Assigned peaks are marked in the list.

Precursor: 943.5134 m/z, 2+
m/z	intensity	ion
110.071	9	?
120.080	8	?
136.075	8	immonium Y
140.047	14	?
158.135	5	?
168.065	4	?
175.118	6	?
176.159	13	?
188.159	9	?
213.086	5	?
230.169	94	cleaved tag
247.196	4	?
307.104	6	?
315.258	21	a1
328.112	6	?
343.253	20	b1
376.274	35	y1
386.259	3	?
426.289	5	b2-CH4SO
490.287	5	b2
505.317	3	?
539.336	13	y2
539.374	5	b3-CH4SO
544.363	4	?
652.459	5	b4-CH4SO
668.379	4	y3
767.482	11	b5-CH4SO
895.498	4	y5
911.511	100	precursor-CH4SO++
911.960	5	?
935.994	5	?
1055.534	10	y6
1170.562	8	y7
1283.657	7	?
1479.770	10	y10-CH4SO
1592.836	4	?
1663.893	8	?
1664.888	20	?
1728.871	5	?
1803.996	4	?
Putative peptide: (tmt)-IM(ox)LLDC(cam)NLEYK(tmt) [99%]
Chemical formula: C78[13C]8H142N16[15N]2O24S2
Calculated monoisotopic mass: 1885.0095 Da
Share of listed intensity explained: 69%
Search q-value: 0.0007
Measured neutral mass: 1885.012 Da
Order not fixed by the main ion series: N7-L8

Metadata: The origin of the sample is Nematostella vectensis. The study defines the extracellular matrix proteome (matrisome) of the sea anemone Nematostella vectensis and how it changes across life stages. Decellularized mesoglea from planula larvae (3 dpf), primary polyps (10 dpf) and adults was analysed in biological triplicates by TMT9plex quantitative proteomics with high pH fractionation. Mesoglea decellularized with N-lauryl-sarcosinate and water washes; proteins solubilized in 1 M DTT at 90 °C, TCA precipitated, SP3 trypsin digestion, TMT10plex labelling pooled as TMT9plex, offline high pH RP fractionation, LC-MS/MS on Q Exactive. The sample: material: decellularized mesoglea (extracellular matrix). Peptides were produced with trypsin as the protease. Instrument: Q Exactive.